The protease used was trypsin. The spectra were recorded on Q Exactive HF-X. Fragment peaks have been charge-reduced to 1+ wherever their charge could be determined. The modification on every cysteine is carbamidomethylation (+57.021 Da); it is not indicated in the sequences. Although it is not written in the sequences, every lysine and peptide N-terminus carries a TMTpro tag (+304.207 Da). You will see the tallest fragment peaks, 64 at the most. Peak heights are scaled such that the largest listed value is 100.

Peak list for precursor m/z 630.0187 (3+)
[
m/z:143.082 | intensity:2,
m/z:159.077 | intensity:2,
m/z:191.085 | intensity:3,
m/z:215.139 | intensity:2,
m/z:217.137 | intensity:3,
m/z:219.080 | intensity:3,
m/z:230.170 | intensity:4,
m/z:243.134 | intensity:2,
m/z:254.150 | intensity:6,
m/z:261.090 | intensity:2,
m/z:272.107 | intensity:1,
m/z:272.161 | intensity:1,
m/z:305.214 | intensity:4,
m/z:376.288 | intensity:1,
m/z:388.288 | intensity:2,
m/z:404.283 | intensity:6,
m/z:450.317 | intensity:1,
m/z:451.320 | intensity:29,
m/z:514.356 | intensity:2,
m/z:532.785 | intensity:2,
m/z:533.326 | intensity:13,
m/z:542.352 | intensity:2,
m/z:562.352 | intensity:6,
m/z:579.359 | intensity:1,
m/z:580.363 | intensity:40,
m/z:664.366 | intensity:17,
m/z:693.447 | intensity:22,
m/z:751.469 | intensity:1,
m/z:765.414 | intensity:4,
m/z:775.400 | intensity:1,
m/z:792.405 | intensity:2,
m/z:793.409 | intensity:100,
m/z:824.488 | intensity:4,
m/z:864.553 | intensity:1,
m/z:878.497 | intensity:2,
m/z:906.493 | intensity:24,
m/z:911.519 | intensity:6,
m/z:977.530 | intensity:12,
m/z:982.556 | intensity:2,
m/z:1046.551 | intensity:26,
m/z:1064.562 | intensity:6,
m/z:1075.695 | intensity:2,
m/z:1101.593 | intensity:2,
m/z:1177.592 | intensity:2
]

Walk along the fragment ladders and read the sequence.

The precursor sits at m/z 630.0187 with charge 3+, so the neutral mass is 1887.034 Da.

The y series goes from the C-terminus, and its starting value is water plus a proton (19.018):
y1 451.320: +432.302 = K(+304.21)
y2 580.363: +129.043 = E
y3 693.447: +113.084 = L/I
y4 824.488: +131.041 = M
y5 911.519: +87.031 = S
y6 982.556: +71.037 = A
Last y -> MH+ (whole peptide): 905.49 = a gap, left open

b series, N-terminal end first, starting from the mass of a proton (1.007):
b1 404.283: +403.276 = V with the terminal +304.21
b2 533.326: +129.043 = E
b3 664.366: +131.040 = M
b4 793.409: +129.043 = E
b5 906.493: +113.084 = L/I
b6 977.530: +71.037 = A
b7 1064.562: +87.032 = S

So the match is VEMEIASMLEK, and its mass works out to 1887.034 Da. The mass differences alone cannot distinguish L from I.

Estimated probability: 0.99
What each peak is: 451.320 y(1) +K | 580.363 y(2) +E | 693.447 y(3) +L | 824.488 y(4) +M | 911.519 y(5) +S | 982.556 y(6) +A | 404.283 b(1) +V | 533.326 b(2) +E | 664.366 b(3) +M | 793.409 b(4) +E | 906.493 b(5) +I | 977.530 b(6) +A | 1064.562 b(7) +S | 562.352 y(2)-H2O | 775.400 b(4)-H2O | 1046.551 b(7)-H2O | 1177.592 b(8)-H2O | 376.288 a(1) | 765.414 a(4) | 878.497 a(5) | 159.077 internal AS | 191.085 internal SM-CO | 215.139 internal EI-CO | 219.080 internal SM | 243.134 internal EI | 254.150 internal IAS-H2O | 261.090 internal EM | 272.161 internal IAS | 305.214 whole tag